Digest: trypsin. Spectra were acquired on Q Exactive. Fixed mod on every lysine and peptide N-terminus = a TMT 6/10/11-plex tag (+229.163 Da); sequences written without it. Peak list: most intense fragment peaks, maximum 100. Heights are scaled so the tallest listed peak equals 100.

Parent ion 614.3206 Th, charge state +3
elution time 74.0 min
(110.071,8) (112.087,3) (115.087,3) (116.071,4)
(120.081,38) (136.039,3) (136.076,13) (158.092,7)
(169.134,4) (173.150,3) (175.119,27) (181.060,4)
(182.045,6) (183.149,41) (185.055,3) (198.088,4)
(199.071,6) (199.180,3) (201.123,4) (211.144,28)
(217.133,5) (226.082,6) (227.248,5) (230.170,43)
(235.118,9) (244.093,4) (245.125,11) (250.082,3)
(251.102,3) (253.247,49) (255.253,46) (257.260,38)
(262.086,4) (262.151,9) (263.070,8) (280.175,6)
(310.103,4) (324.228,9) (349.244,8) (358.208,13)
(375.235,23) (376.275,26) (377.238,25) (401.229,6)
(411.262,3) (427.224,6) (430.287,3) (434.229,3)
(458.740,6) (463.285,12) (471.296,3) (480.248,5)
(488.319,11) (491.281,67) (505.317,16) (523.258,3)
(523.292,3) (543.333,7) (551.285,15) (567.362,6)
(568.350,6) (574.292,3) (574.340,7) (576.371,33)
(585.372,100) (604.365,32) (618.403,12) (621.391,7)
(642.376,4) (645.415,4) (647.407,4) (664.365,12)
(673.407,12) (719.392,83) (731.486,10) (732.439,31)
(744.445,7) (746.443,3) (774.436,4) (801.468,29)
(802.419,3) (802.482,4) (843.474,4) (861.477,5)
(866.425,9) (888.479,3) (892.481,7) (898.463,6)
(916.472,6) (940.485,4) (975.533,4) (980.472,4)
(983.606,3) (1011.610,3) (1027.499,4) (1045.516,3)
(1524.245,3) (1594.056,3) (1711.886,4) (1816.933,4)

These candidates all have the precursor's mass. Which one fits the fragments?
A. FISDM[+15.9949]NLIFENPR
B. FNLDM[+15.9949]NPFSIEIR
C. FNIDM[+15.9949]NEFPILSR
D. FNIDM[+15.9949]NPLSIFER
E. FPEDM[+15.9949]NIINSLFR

Candidate C. b and y ions matched in the spectrum: 3 for A, 9 for B, 14 for C, 9 for D and 2 for E.

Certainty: 0.99
Peak labels:
585.372: y5
719.392: b4
491.281: b2
230.170: tag ion
183.149: internal PI-CO
120.081: Imm-F
576.371: a3
604.365: b3
732.439: y6
211.144: internal PI
175.119: y1
377.238: b1
375.235: y3
358.208: y3-NH3
463.285: a2
245.125: y2-NH3
488.319: y4
262.151: y2
866.425: b5
324.228: internal PIL
349.244: a1
263.070: internal DM[+15.9949]
158.092: y1-NH3
226.082: internal NE-H2O
916.472: b6-CH4SO
568.350: y5-NH3
567.362: y5-H2O
861.477: y7
244.093: internal NE
201.123: internal LS
980.472: b6
975.533: y8
843.474: y7-H2O
262.086: internal M[+15.9949]N
471.296: y4-NH3
1045.516: b7-CH4SO
112.087: Imm-R-NH3
411.262: internal PILS
Likely interfering peptide: TVSGVAGPLVILEK, charge 3, m/z 614.39; its peaks: y1 376.275, b2 430.287, y2 505.317, b4 574.340, y3 618.403, b5 673.407, y4 731.486, b6 744.445, b7 801.468, b9 1011.610